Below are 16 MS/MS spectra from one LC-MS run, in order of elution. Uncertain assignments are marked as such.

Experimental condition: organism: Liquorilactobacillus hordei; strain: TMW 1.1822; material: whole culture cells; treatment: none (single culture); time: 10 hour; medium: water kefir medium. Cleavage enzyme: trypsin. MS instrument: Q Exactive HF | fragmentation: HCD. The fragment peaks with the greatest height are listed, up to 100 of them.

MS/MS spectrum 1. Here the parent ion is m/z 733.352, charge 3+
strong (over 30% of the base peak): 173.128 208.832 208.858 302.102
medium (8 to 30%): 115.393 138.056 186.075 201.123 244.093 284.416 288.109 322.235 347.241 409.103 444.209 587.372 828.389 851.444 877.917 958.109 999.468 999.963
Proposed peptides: unknown

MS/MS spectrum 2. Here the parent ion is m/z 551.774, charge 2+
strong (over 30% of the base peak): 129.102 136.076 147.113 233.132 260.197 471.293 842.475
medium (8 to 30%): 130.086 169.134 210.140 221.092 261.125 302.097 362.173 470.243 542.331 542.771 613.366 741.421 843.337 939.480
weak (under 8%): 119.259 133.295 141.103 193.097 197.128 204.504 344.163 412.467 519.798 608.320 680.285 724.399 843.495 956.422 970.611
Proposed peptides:
* YGSDKYEIK 85%
Share of listed intensity explained: 39%; From protein: Acetate kinase (ackA, A0A3S6QMF0)
Peak identities:
129.102	y1-H2O
130.086	y1-NH3
136.076	immonium Y
147.113	y1
193.097	a2
221.092	b2
260.197	y2
470.243	y8++
542.771	parent-H2O++
939.480	y8
Further peaks fit a co-eluting peptide: M[Oxidation]ITQAAPAGVK (2+), giving b2 261.125, b3 362.173, y5 471.293, y6 542.331, y7 613.366, y8 741.421, y9 842.475

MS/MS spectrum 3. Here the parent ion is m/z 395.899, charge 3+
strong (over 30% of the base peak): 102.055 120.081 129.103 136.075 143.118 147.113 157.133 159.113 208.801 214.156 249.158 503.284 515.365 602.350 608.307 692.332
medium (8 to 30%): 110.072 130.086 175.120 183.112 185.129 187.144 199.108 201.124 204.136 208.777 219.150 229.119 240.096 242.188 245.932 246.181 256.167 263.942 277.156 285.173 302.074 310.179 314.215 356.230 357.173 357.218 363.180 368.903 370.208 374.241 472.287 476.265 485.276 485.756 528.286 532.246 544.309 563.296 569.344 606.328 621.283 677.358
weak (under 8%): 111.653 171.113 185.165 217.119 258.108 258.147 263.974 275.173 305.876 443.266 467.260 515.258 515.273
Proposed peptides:
* LKNVEVEQVK 99%
Share of listed intensity explained: 28%; From protein: ComE operon protein 2 (BSQ49_07295, A0A3S6QQP0)
Peak identities:
102.055	immonium E
129.103	y1-H2O
130.086	y1-NH3
147.113	y1
219.150	b4-H2O++
242.188	b2
246.181	y2
356.230	b3
357.218	y3-NH3
374.241	y3
485.276	y4-H2O
503.284	y4
528.286	y9-NH3++
602.350	y5

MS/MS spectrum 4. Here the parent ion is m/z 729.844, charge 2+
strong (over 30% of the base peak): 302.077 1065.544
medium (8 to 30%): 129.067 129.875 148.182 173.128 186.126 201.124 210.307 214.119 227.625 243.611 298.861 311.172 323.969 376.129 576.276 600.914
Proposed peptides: none found

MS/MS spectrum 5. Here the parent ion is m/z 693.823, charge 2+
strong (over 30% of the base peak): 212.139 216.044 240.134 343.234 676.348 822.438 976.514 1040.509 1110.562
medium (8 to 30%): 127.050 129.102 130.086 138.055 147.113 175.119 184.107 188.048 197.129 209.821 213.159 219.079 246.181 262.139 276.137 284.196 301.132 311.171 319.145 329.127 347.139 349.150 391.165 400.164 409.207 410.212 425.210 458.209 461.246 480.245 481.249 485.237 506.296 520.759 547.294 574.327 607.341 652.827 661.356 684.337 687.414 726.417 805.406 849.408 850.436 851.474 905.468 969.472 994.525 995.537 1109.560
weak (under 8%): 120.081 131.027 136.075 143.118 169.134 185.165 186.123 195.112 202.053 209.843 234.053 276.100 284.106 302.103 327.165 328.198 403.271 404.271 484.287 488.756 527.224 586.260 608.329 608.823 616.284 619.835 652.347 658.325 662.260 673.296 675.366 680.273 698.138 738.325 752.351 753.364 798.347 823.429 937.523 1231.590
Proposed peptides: no reliable match

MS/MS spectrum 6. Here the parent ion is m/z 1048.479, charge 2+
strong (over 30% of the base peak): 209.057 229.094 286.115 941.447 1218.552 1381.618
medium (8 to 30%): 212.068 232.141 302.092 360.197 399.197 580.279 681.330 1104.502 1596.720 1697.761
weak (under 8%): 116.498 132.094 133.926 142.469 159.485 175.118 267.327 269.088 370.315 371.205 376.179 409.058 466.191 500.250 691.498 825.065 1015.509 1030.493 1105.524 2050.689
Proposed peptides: no peptide assigned

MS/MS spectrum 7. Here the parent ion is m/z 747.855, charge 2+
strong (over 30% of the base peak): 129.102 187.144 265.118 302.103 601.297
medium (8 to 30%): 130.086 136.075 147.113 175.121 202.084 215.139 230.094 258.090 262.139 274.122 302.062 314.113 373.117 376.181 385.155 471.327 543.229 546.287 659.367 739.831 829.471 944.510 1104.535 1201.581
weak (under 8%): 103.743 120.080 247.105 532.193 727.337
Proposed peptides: unassigned

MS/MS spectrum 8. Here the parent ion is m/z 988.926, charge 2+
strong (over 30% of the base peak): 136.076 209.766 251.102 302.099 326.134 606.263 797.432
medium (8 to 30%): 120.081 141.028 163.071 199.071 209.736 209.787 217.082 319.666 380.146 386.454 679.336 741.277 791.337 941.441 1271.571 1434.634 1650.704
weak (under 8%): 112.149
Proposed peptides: none found

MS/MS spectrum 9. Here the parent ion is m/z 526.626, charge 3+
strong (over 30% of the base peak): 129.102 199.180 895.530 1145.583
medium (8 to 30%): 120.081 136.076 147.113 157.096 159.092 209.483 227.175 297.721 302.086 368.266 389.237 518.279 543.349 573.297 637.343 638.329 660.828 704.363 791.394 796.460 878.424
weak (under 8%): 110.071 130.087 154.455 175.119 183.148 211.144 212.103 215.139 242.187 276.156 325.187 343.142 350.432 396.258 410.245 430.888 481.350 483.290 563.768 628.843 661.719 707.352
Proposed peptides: none found

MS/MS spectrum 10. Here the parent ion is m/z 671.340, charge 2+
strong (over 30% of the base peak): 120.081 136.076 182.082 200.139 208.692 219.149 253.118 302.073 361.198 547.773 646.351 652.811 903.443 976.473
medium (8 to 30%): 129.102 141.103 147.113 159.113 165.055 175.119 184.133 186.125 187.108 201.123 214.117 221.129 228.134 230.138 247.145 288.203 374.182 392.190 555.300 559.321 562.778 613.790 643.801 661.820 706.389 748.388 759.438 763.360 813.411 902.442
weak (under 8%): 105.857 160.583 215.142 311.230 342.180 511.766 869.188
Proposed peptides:
* NVQKLDDYIAY 85%
Share of listed intensity explained: 24%; From protein: Crp/Fnr family transcriptional regulator (BSQ49_00440, A0A3Q8CYB6)
Peak identities:
136.076	immonium Y
182.082	y1
186.125	a2
214.117	b2
253.118	y2
342.180	b3
813.411	b7
976.473	b8

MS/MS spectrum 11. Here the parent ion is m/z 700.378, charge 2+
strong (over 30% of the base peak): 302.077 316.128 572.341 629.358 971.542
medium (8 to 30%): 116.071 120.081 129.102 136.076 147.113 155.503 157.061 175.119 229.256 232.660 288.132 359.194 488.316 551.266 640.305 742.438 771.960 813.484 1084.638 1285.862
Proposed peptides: no peptide assigned

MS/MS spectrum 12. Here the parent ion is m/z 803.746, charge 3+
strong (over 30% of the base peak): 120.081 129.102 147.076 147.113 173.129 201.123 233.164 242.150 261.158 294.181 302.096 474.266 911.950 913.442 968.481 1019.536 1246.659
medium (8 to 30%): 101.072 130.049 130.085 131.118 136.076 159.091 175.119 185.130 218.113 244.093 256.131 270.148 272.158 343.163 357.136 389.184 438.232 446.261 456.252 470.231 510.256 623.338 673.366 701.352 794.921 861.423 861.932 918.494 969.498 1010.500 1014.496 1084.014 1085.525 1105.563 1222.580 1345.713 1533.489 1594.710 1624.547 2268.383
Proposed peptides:
* LSSSVLTGISEIHATPDSVNPER 90%
Share of listed intensity explained: 25%; From protein: Cell division protein DivIB (divIB, A0A3S6QXL2)
Peak identities:
173.129	a2
175.119	y1
201.123	b2
270.148	b3-H2O
456.252	b5-H2O
701.352	y6
861.423	y16++
861.932	y16++ isotope
911.950	y17++
913.442	y8
968.481	y18++
1014.496	y9
1085.525	y10
1222.580	y11

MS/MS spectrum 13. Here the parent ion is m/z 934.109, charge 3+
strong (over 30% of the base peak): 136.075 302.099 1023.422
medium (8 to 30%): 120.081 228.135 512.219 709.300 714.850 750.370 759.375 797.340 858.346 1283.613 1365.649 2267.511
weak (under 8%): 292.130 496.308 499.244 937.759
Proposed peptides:
* QVIEAGHSGIYQYAFLPESGKDEDF 60%
Peak identities:
120.081	immonium F
136.075	immonium Y
228.135	b2
292.130	internal YQ
512.219	y9++
714.850	b13-H2O++
750.370	b14-H2O++
759.375	b14++
797.340	y7
1023.422	y9
1283.613	b12

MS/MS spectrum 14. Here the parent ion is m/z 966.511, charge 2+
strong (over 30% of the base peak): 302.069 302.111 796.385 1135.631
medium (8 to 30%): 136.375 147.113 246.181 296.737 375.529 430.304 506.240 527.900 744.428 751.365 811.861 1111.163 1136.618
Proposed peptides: no peptide assigned

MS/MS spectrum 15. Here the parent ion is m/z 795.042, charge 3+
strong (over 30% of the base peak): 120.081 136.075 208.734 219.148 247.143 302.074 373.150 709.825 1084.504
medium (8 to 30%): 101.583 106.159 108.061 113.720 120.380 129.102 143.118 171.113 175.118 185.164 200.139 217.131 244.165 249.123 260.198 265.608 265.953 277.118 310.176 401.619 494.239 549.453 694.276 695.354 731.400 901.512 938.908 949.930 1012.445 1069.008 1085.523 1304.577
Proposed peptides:
* FVLFTNGGEPPELFDC[Carbamidomethyl]RNDR 90%
Share of listed intensity explained: 28%; From protein: Carbohydrate kinase PfkB domain-containing protein (BSQ49_12375, A0A3Q8CAV6)
Peak identities:
120.081	immonium F
175.118	y1
219.148	a2
247.143	b2
709.825	y11++
938.908	y16++
1012.445	y17++

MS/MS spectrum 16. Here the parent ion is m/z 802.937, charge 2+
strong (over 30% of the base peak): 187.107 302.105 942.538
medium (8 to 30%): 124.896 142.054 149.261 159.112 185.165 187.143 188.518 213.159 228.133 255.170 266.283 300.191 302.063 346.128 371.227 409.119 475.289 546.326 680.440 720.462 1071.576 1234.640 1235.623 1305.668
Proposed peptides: not identified